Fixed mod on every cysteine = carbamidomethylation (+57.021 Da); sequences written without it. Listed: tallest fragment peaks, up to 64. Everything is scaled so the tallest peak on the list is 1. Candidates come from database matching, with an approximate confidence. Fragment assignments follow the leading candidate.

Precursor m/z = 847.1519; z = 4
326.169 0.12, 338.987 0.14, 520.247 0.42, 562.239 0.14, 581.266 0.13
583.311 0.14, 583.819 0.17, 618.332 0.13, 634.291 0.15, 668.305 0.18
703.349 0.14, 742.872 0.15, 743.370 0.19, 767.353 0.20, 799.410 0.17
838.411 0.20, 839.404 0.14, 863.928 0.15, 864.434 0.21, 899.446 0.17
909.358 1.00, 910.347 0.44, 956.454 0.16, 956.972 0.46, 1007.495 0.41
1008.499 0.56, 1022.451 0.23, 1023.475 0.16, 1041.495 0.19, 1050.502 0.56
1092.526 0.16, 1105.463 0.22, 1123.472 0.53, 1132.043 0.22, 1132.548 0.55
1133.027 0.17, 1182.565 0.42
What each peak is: 909.358 = b_7, 1050.502 = y_18²⁺, 1132.548 = y_19²⁺ M+1, 1123.472 = b_9, 1182.565 = y_20²⁺, 520.247 = b_4, 1022.451 = b_8, 1132.043 = y_19²⁺, 1105.463 = b_9-H2O, 864.434 = y_14²⁺ M+1, 743.370 = y_12²⁺ M+1, 1041.495 = y_18-H2O²⁺, 799.410 = y_13²⁺, 899.446 = y_15²⁺, 956.454 = y_16²⁺, 634.291 = b_5, 742.872 = y_12²⁺, 863.928 = y_14²⁺, 583.311 = y_9²⁺, 562.239 = b_9²⁺, 618.332 = y_5
Putative peptide: REAYNCDITYSTNAEIGFDYLRDNMVVR (probable)
Molecular formula: C145H221N41O49S2
Matched intensity: 62%
Backbone bonds with an ion: 13 of 27
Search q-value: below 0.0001
Taxon: Streptococcus mutans
Order not shown by the fragments: R1-Y4, C6-D7, S11-T12, G17-D19, Y20-D23, N24-R28

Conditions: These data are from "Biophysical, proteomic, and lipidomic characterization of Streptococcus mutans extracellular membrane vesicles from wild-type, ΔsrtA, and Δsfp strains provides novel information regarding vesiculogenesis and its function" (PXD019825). Origin (species): Streptococcus mutans serotype C. Recorded for this sample: material: cytoplasmic membrane; medium: Terleckyj defined medium; genotype: srtA deletion. Digestion protease: trypsin. Recorded on Q Exactive HF.